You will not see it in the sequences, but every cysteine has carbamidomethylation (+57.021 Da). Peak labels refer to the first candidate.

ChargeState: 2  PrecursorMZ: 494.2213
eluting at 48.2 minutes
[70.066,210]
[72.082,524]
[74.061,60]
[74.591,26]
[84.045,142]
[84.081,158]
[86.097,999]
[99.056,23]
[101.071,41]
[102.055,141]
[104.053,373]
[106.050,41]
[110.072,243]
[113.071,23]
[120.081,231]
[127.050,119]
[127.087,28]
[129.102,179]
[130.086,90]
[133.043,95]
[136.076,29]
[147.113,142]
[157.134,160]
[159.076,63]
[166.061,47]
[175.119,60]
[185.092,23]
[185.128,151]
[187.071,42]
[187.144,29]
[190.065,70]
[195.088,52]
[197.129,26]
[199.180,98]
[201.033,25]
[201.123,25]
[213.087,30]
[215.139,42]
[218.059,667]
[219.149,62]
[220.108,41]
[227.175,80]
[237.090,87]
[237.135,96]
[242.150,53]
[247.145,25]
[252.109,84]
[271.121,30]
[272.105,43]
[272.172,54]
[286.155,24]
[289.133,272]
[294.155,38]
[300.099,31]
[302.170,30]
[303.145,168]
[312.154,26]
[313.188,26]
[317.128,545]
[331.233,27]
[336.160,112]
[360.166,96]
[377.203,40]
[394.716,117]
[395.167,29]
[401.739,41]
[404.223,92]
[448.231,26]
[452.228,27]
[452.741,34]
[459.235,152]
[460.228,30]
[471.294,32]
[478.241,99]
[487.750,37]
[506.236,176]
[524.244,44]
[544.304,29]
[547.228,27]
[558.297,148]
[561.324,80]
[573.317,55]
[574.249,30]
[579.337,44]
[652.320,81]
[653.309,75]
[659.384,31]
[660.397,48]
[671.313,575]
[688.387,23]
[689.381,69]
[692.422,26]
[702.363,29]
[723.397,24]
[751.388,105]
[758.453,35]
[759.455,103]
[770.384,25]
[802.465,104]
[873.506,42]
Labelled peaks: 303.145 (y2 +HF) | 360.166 (y3 +G) | 459.235 (y4 +V) | 671.313 (y6 +PD) | 336.160 (y6^2) | 770.384 (y7 +V) | 218.059 (b2 +CG) | 317.128 (b3 +V) | 653.309 (y6-H2O) | 133.043 (a1) | 190.065 (a2) | 289.133 (a3) | 294.155 (int. VGH) | 312.154 (int. VPD) | 506.236 (int. PDVGH) | 70.066 (Imm-P) | 72.082 (Imm-V) | 110.072 (Imm-H) | 120.081 (Imm-F)
Peptide call: CGVPDVGHF
Confidence in the match: 95%
Mods: only the fixed ones
Formula: C43H62N12O13S
Error: +0.0 ppm
Backbone bonds with an ion: 5 of 8
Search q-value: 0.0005
Observed mass: 986.428 Da
Cleavage: one end was not made by the enzyme

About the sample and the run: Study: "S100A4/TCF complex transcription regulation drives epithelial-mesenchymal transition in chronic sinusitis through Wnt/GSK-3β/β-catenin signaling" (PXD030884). The material is from Homo sapiens. The sample: material: nasal mucosa tissue; clinical group: chronic rhinosinusitis. Enzymatic digestion was performed using trypsin. Spectra were acquired by HCD fragmentation; the instrument was Q Exactive HF.